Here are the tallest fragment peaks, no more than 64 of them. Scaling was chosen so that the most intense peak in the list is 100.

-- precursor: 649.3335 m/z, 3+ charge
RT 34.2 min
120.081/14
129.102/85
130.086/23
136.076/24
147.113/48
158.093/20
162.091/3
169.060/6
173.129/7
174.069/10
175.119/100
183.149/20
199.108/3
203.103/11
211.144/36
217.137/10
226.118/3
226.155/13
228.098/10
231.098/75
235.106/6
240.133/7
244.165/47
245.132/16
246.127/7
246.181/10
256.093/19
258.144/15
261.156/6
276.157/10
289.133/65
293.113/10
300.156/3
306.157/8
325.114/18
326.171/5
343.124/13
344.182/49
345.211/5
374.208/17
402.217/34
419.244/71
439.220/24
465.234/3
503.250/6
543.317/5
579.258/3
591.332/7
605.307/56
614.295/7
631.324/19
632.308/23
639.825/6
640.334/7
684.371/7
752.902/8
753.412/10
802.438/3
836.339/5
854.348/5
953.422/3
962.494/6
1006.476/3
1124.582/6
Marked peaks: 129.102 = y1-H2O, 130.086 = y1-NH3, 147.113 = y1, 226.155 = y2-H2O, 228.098 = a2, 244.165 = y2, 256.093 = b2, 325.114 = b3-H2O, 343.124 = b3, 345.211 = y3, 543.317 = y5, 579.258 = b5, 591.332 = y10^2, 684.371 = y11^2, 752.902 = y12^2, 802.438 = y13^2
Candidate: [+26.0157]-DNSVHWERPQKPTTPK
Confidence: 0.85
Modified residues: an acetaldehyde adduct on the N-terminus | Mass error: -1.0 ppm | Cleavages seen: 9 of 15 | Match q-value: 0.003 | Order taken from the database: D1-N2, E7-K11, P12-T13

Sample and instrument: Digest: trypsin. Spectra were acquired on Q Exactive.